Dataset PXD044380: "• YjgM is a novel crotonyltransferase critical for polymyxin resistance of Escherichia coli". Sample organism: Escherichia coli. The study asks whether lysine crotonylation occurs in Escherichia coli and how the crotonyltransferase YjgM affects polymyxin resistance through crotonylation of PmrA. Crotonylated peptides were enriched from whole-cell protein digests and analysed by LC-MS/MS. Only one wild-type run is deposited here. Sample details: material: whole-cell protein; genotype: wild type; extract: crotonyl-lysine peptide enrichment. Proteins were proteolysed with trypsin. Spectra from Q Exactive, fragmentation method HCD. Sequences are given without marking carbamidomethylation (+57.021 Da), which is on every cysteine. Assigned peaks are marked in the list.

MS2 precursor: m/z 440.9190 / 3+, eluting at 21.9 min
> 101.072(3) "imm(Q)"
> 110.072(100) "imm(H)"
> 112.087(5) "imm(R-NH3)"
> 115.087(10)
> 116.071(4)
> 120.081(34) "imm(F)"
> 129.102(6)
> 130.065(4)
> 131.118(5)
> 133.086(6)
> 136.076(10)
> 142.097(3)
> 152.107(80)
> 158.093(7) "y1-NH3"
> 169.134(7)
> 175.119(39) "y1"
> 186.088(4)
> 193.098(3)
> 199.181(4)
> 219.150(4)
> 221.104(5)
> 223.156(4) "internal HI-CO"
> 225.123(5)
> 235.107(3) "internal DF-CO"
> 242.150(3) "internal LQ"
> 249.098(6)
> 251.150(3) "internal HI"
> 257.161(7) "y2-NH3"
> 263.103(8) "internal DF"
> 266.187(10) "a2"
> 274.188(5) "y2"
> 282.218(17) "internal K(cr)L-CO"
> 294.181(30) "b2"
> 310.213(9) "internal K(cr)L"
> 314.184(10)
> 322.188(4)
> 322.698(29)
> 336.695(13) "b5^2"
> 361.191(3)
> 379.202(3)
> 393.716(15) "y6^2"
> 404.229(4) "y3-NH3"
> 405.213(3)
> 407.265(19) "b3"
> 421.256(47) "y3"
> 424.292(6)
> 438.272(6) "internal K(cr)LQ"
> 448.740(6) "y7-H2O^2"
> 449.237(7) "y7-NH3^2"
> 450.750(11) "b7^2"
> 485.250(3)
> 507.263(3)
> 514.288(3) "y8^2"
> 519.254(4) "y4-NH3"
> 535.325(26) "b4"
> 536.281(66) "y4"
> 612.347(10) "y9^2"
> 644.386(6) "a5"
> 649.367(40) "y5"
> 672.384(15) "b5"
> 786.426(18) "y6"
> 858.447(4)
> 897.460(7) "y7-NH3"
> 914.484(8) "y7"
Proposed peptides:
1. PK(cr)LQHIDFVR 90%
PTMs: crotonylation on K2
Molecular formula: C62H97N17O15
Bonds covered: 9 of 9
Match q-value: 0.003
Protein's organism: Escherichia coli
Precursor neutral mass: 1319.735 Da